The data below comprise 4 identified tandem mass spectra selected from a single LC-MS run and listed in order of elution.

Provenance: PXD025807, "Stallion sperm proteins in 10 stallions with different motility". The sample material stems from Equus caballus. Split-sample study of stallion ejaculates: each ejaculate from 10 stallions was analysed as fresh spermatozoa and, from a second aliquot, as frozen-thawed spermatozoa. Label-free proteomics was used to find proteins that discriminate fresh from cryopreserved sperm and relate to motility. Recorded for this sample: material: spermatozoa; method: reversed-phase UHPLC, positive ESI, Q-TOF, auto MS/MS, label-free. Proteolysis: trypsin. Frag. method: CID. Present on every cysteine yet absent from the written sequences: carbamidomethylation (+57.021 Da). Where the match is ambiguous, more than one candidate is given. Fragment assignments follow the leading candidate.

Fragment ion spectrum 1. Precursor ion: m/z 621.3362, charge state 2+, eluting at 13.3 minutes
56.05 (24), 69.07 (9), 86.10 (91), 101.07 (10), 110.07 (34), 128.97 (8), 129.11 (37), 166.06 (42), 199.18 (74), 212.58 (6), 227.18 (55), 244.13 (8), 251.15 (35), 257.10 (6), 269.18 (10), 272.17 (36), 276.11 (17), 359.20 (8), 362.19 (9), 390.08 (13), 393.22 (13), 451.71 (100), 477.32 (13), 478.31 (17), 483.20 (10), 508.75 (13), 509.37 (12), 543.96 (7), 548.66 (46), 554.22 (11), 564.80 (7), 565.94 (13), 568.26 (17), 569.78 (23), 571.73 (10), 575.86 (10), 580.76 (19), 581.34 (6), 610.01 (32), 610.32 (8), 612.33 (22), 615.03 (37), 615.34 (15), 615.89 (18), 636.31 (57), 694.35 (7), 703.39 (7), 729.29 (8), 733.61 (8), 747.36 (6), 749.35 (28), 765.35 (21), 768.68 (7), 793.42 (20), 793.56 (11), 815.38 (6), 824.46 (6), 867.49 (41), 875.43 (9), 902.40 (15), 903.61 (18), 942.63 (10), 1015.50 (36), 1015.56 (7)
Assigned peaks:
636.31	y5
765.35	y6 +E
451.71	y7^2 +H
1015.50	y8 +I
227.18	b2 +II
477.32	b4 +IH
199.18	a2
612.33	parent-H2O^2
86.10	Imm-L/I
110.07	Imm-H
129.11	Imm-R
What it could be:
1) IIIHENYSPR - very strong, 99%
Mods: none | Formula: C56H88N16O16 | Precursor neutral mass: 1240.658 Da | Stretches of unproven order: N6-R10

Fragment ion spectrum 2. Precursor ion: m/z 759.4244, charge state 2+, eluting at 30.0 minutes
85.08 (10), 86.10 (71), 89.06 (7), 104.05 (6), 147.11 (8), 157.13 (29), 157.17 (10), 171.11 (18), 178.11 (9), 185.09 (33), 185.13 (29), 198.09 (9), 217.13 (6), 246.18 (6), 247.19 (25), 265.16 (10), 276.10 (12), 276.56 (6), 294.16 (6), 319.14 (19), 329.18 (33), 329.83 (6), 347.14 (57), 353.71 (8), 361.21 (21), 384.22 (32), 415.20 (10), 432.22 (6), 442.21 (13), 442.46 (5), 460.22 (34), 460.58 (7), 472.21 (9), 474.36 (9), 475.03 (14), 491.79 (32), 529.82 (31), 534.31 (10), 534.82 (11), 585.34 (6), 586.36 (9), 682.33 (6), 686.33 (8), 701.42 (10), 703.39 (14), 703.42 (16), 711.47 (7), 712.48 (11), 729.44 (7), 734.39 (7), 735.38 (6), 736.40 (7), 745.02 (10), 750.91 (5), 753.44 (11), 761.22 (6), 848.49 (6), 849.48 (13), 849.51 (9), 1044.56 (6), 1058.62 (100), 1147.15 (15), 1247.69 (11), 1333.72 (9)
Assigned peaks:
147.11	y1 +K
246.18	y2 +V
361.21	y3 +D
701.42	y6 +NII
1058.62	y9 +PFL
529.82	y9^2
1333.72	y12 +SGM
185.13	b2 +IA
329.18	b4 +SG
460.22	b5 +M
1044.56	b10
442.21	b5-H2O
686.33	b7-H2O
157.13	a2
750.91	parent-NH3^2
347.14	int(ASGM)
585.34	int(PFLNI)
86.10	Imm-L/I
104.05	Imm-M
What it could be:
1) IASGMPFLNIIDVK - very strong, 99%
Mods: none | Formula: C70H116N16O19S | Precursor neutral mass: 1516.834 Da | Stretches of unproven order: I1-A2, S3-G4, P6-L8, N9-I10

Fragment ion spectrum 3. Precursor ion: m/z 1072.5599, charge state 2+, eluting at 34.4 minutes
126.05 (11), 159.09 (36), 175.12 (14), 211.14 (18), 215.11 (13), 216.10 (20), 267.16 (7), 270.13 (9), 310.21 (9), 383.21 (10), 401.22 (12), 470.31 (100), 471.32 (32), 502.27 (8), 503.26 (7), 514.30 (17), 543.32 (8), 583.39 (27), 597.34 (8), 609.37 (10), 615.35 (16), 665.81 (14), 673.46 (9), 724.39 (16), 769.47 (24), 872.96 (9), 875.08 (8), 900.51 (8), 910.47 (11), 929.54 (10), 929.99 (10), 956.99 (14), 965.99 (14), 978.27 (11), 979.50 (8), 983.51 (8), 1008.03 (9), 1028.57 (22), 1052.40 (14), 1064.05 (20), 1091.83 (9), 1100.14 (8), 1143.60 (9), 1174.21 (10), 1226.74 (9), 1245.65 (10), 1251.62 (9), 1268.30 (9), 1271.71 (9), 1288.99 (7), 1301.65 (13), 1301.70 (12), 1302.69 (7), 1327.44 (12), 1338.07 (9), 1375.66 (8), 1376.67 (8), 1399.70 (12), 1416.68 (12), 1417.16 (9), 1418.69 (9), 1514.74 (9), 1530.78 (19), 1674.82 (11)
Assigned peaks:
175.12	y1 +R
470.31	y4 +PVV
583.39	y5 +L
769.47	y6 +W
900.51	y7 +M
1028.57	y8 +Q
1143.60	y9 +D
1301.65	y11 +GT
1416.68	y12 +D
401.22	b3 +TLW
502.27	b4 +T
615.35	b5 +I
1375.66	b12
1674.82	b14 +WL
1399.70	y12-NH3
956.99	y16-NH3^2
383.21	b3-H2O
597.34	b5-H2O
983.51	b9-H2O
1064.05	parent-NH3^2
211.14	int(LP)
310.21	int(LPV)
514.30	int(LWTI)
159.09	Imm-W
What it could be:
1) TLWTILDGTDQMWLPVVR - very strong, 99%
Mods: none | Formula: C99H154N24O27S | Precursor neutral mass: 2143.105 Da | Stretches of unproven order: T1-W3, G8-T9, P15-V17

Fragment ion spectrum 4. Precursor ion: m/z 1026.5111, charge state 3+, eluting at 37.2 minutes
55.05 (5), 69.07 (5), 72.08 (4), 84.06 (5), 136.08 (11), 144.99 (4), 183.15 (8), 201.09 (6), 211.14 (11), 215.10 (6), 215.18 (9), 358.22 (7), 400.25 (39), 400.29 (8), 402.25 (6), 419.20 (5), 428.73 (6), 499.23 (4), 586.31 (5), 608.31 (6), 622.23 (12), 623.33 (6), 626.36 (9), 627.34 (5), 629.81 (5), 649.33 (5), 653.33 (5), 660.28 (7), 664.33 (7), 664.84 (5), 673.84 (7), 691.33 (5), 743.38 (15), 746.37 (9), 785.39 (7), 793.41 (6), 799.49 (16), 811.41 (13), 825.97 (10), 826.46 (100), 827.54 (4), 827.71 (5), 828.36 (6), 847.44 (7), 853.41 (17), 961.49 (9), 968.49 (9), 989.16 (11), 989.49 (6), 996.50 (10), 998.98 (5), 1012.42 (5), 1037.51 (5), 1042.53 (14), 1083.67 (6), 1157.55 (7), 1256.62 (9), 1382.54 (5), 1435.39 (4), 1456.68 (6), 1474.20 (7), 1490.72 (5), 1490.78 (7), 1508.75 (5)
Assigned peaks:
743.38	y7
428.73	y8^2 +I
1042.53	y10 +GE
1157.55	y11 +D
1256.62	y12 +V
1456.68	y14 +AE
785.39	y15^2 +I
998.98	y18^2 +YTY
211.14	b2 +IP
968.49	b8
1508.75	b12
1474.20	y26-NH3^2
1490.72	b12-H2O
183.15	a2
72.08	Imm-V
136.08	Imm-Y
What it could be:
1) IPFSTFQFLYTYIAEVDGEISASHVSR - strong, 90%
Mods: none | Formula: C143H209N33O43 | Precursor neutral mass: 3076.511 Da | Stretches of unproven order: I1-P2, F3-F8, Y10-Y12, A14-E15, G18-E19, S21-R27